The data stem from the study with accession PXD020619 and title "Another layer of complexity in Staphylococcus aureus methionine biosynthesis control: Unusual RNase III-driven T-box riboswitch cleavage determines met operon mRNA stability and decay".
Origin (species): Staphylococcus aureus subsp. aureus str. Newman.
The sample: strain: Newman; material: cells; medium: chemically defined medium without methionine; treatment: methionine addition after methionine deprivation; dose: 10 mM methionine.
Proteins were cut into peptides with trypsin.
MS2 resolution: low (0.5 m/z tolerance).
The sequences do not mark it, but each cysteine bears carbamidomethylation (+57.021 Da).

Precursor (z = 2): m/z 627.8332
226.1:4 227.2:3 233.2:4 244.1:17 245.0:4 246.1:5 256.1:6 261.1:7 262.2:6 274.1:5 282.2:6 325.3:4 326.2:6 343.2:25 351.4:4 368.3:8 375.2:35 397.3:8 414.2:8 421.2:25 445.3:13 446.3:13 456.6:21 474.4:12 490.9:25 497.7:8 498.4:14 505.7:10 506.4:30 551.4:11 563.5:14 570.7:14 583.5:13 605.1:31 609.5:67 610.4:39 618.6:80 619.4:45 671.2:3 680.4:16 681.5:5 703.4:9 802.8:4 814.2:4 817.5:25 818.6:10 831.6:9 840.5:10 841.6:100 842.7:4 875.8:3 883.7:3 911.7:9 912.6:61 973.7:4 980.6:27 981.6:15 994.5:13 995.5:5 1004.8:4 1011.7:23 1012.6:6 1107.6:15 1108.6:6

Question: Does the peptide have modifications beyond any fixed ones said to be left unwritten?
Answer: Yes, record a heavy SILAC label on K7 and a heavy SILAC label on R10.

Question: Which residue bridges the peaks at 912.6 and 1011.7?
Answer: For a gap of 99.1, the match is valine (V), with residue mass 99.1.

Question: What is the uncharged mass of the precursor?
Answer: The neutral mass is 1253.652 Da, from (m/z − 1.00728) × 2.

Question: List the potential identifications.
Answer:
#1 NEVAPYK[Label:13C(6)15N(2)]YPR[Label:13C(6)15N(4)] - very strong, 99%

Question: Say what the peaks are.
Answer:
b2-18	226.1
b2	244.1
y2	282.2
b3-18	325.3
b3-17	326.2
b3	343.2
b4-17	397.3
b4	414.2
y6^2+	421.2
y3	445.3
y8^2+	506.4
y4-18	563.5
p-18^2+	618.6
y6	841.6
y6 isotope	842.7
y7	912.6
b8	973.7
y8	1011.7
y8 isotope	1012.6

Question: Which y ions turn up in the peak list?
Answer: y2, y3, y6, y7 and y8.

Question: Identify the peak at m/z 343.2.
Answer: Peak at m/z 343.2, assigned b3: the first 3 residues (NEV), charge 1+.